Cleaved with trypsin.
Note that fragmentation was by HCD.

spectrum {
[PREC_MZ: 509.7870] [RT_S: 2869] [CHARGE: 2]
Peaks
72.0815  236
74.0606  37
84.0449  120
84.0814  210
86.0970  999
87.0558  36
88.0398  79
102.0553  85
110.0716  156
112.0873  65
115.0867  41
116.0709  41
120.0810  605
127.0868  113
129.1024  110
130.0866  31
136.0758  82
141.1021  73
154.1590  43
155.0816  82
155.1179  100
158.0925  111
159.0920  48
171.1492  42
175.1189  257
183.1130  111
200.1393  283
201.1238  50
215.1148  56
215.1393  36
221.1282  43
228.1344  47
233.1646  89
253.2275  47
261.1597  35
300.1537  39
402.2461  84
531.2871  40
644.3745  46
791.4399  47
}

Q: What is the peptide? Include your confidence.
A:
* NLFLEGLGR: confident

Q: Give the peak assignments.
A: 175.1189 -> y1; 402.2461 -> y4; 531.2871 -> y5; 644.3745 -> y6; 791.4399 -> y7; 228.1344 -> b2; 158.0925 -> y1-NH3; 215.1148 -> y2-NH3; 87.0558 -> a1; 200.1393 -> a2; 233.1646 -> internal-LF-CO; 261.1597 -> internal-LF; 300.1537 -> internal-LEG; 84.0449 -> E-H2O immonium; 86.0970 -> L/I immonium; 102.0553 -> E immonium; 112.0873 -> R-NH3 immonium; 120.0810 -> F immonium

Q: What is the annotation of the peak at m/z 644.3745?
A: That's y6 at m/z 644.3745, in other words the last 6 residues (LEGLGR), charge 1+.

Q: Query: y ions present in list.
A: y1, y4, y5, y6 and y7.